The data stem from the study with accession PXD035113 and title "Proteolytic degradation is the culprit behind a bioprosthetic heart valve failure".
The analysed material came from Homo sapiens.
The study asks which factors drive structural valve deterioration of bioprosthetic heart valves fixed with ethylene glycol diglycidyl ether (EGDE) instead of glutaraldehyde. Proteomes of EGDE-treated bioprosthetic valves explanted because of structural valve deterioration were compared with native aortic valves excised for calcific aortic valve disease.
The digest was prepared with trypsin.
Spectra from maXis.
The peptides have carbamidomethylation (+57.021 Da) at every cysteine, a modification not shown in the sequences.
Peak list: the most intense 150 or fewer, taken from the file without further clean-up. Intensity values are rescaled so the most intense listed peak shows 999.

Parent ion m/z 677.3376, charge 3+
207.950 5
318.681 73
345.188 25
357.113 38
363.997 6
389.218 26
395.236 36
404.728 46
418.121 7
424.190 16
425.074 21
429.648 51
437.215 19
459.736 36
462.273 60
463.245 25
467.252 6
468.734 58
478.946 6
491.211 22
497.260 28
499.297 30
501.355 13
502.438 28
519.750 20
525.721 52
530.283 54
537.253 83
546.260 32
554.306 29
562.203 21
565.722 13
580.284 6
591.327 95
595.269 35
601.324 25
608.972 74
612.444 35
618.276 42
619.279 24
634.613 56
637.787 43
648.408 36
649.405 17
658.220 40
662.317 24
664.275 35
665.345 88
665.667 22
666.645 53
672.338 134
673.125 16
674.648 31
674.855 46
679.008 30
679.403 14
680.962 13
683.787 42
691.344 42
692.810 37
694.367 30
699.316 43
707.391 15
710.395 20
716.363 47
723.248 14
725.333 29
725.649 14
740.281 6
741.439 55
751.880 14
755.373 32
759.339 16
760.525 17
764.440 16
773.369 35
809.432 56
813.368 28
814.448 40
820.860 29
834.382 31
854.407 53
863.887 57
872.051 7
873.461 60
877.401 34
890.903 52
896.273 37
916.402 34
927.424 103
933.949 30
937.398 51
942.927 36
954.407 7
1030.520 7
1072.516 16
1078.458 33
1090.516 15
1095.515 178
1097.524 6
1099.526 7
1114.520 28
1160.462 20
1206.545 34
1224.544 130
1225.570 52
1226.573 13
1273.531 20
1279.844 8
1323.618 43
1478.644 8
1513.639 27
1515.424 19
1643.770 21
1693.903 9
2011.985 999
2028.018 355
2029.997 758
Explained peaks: 318.681: b5++, 345.188: b6-H2O++, 459.736: b8-NH3++, 499.297: b4, 519.750: y8++, 648.408: y5, 662.317: y11++, 707.391: b6, 820.860: b14-NH3++, 877.401: b15-NH3++, 933.949: b16-NH3++, 1090.516: b10-NH3, 1095.515: y9, 1206.545: y10-H2O, 1224.544: y10, 1323.618: y11, 1643.770: y14-NH3, 2029.997: prec
Candidates, best first:
1. QLKEHAVEGDCDFQLLK, probability 90%
Modifications: only the fixed ones
Theoretical neutral mass: 2028.9939 Da
Share of listed intensity explained: 25%
Cleavages seen: 7 of 16
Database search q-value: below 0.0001
Observed mass: 2028.991 Da